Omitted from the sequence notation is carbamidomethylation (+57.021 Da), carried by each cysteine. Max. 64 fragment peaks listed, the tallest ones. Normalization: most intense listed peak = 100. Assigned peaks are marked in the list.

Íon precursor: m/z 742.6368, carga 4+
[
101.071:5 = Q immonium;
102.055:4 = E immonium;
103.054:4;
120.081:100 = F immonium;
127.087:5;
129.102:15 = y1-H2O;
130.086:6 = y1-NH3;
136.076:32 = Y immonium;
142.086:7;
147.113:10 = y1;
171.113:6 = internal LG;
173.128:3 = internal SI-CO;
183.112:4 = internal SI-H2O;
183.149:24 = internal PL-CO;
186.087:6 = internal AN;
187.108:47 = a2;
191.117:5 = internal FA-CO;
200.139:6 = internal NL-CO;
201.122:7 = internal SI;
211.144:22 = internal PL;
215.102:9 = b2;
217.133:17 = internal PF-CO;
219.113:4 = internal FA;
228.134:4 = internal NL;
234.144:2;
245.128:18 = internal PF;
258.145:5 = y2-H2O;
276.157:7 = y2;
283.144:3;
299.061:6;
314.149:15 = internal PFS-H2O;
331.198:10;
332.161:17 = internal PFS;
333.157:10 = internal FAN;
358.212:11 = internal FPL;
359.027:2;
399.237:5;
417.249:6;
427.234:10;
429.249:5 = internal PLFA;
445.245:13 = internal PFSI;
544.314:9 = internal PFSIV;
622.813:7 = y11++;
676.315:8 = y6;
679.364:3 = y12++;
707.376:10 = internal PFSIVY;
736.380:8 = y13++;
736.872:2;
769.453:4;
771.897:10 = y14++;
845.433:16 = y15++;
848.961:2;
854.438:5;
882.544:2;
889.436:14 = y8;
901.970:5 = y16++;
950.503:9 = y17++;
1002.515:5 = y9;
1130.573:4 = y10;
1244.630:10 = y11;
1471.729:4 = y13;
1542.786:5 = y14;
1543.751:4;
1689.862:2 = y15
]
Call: DVPFSIVYFPLFANLNQLGRPSSEEK, 99%
PTMs: none
Molecular formula: C138H207N33O40
Monoisotopic mass: 2966.5178 Da
Explained intensity: 88%
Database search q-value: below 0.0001
From protein: Mitochondrial glutamate carrier 1 (Slc25a22, Q9D6M3)
Position in protein: 197-222
Species: Mus musculus
Measured neutral mass: 2966.518 Da
Order not fixed by the main ion series: D1-V2, P3-F9, G19-R20, P21-E24

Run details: This one is from Mus musculus. The sample: strain: C57BL/6J; material: hippocampus; time: 7 days after status epilepticus induction. Digestion was done with trypsin. Which instrument? Q Exactive.